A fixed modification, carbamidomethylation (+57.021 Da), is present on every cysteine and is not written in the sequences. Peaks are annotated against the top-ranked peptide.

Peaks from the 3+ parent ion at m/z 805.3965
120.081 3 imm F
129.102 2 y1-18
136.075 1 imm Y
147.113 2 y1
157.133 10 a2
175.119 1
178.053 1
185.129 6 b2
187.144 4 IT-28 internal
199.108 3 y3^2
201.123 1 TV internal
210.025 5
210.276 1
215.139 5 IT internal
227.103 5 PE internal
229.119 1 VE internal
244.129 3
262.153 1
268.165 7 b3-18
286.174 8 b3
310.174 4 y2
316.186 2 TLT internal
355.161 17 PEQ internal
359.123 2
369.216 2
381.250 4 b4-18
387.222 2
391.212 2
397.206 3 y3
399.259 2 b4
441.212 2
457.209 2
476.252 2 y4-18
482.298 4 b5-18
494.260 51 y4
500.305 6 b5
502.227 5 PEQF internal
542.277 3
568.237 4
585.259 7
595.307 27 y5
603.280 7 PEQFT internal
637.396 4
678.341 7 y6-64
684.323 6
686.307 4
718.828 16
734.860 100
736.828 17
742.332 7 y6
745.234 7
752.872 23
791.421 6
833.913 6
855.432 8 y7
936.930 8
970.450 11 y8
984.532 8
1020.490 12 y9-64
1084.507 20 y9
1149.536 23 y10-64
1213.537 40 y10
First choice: AITLTPEQFTVENDLM(ox)TPSYK
Estimated confidence: 0.99
Modifications: oxidation on M16; Mass error: -1.9 ppm; Share of listed intensity explained: 56%; Cleavages seen: 14 of 20; Protein: Long-chain-fatty-acid--CoA ligase (CHLRE_03g182050v5, A8JH58); Position in protein: 610-630; Organism: Chlamydomonas reinhardtii; Measured neutral mass: 2413.168 Da; Residues the ladder does not order: A1-I2, P6-V11

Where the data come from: The sample comes from Chlamydomonas reinhardtii. Conditions of this sample: material: isolated lipid droplets; treatment: nitrogen starvation; genotype: abhd1-2 knockout. Proteolytic enzyme: trypsin. The instrument in this experiment was Q Exactive HF.